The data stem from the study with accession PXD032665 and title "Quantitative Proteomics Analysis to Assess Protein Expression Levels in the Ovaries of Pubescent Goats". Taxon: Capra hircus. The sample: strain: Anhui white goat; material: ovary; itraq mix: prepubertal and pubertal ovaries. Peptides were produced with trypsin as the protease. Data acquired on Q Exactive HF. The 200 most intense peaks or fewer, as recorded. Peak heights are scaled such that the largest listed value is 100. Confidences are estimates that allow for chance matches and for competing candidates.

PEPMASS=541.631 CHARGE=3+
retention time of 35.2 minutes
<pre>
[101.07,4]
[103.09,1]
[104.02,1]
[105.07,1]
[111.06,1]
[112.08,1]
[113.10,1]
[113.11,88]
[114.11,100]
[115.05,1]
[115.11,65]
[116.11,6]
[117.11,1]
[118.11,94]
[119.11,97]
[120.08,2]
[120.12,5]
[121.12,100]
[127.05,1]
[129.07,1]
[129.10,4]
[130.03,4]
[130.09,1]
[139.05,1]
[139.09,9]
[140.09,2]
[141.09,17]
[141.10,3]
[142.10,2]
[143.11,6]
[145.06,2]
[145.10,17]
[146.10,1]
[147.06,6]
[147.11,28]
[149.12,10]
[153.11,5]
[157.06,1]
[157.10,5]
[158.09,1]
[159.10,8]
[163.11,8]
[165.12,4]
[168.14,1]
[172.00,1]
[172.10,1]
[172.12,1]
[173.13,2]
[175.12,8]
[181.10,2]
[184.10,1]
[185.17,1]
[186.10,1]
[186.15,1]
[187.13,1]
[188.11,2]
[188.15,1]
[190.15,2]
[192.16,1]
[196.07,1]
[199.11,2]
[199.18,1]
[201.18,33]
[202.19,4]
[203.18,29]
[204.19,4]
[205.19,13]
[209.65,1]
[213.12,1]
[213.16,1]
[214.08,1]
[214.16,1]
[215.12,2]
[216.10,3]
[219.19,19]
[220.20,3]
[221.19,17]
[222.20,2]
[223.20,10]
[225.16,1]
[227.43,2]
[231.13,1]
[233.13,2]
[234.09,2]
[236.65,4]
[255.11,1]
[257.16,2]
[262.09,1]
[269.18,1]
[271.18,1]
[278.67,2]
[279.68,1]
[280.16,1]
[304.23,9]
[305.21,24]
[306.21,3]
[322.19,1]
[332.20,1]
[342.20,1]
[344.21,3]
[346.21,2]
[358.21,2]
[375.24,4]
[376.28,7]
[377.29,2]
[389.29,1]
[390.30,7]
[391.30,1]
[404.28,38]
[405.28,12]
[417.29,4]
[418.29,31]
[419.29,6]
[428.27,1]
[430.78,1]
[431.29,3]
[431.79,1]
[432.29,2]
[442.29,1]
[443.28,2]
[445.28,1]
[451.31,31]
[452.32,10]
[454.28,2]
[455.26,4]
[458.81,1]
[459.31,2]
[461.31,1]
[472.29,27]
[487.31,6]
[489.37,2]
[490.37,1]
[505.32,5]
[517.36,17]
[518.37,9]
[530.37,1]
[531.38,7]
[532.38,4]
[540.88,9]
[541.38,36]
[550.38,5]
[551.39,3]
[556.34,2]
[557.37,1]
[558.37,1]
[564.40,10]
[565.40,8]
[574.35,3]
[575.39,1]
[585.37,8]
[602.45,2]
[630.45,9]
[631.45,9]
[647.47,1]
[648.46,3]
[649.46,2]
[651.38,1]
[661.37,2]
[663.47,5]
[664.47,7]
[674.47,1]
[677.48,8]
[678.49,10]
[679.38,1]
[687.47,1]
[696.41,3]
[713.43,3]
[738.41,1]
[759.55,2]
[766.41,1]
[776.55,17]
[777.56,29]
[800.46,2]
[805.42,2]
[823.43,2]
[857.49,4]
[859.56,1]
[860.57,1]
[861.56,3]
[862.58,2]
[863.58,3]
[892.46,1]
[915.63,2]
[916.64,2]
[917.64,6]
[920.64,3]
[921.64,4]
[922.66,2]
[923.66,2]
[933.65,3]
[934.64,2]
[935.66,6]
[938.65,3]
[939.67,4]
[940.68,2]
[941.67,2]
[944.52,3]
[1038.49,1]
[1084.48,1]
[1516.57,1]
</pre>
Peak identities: 175.12 (y1 +R); 375.24 (y3 +TV); 472.29 (y4 +P); 236.65 (y4 2+); 585.37 (y5 +L); 713.43 (y6 +Q); 800.46 (y7 +S); 857.49 (y8 +G); 944.52 (y9 +S); 418.29 (b1 +(+304.21)-I); 505.32 (b2 +S); 679.38 (b3 +C(+71.04)); 766.41 (b4 +S); 823.43 (b5 +G); 158.09 (y1-NH3); 257.16 (y2-NH3); 358.21 (y3-NH3); 454.28 (y4-H2O); 455.26 (y4-NH3); 696.41 (y6-NH3); 487.31 (b2-H2O); 661.37 (b3-H2O); 805.42 (b5-H2O); 892.46 (b6-H2O); 390.30 (a1); 651.38 (a3); 101.07 (Imm-Q); 113.11 (reporter ion); 114.11 (reporter ion); 115.11 (reporter ion); 116.11 (reporter ion); 117.11 (reporter ion); 118.11 (reporter ion); 119.11 (reporter ion); 120.12 (reporter ion); 121.12 (reporter ion); 391.30 (a1 iso1); 419.29 (b1 iso1)
Rank 1: (+304.21)-ISC(+71.04)SGSQLPTVR
Certainty: 90%
Theoretical neutral mass: 1621.8764 Da
Explained intensity: 47%
Bonds covered: 10 of 11
Measured neutral mass: 1621.871 Da